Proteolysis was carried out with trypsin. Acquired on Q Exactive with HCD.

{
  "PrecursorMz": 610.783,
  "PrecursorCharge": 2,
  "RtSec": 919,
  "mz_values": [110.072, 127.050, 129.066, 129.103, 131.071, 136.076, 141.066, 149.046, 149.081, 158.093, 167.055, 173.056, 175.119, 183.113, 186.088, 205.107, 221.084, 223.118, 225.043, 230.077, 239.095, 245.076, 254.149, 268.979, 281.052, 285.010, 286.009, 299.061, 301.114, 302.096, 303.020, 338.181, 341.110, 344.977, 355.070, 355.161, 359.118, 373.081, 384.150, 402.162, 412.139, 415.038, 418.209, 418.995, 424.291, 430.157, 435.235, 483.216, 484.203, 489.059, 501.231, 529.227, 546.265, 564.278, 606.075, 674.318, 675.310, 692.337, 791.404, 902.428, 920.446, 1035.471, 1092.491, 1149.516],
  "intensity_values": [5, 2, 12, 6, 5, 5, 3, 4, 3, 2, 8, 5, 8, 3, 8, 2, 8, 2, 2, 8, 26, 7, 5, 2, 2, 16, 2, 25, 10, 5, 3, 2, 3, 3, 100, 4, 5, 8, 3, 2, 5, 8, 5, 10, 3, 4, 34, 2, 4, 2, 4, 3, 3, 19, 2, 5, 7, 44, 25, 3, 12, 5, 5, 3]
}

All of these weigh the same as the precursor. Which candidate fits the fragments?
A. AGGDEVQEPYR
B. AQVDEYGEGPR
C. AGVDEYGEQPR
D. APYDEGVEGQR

Answer: A
Looking at matched b and y ions, we get 15 for A, 2 for B, 4 for C and 2 for D.

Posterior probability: 99%
Ion assignments:
692.34 → y5+
435.24 → y3+
791.40 → y6+
564.28 → y4+
129.07 → b2+
920.45 → y7+
301.11 → b4+
175.12 → y1+
230.08 → internal-GGD
186.09 → b3+
675.31 → y5-NH3+
245.08 → internal-DE
418.21 → y3-NH3+
302.10 → internal-GDE
136.08 → imm Y
359.12 → internal-GGDE
1035.47 → y8+
1092.49 → y9+
173.06 → internal-GD
355.16 → internal-QEP
501.23 → a6+
430.16 → b5+
546.27 → y4-H2O+
1149.52 → y10+
529.23 → b6+
902.43 → y7-H2O+
402.16 → a5+
158.09 → a3+
338.18 → y2+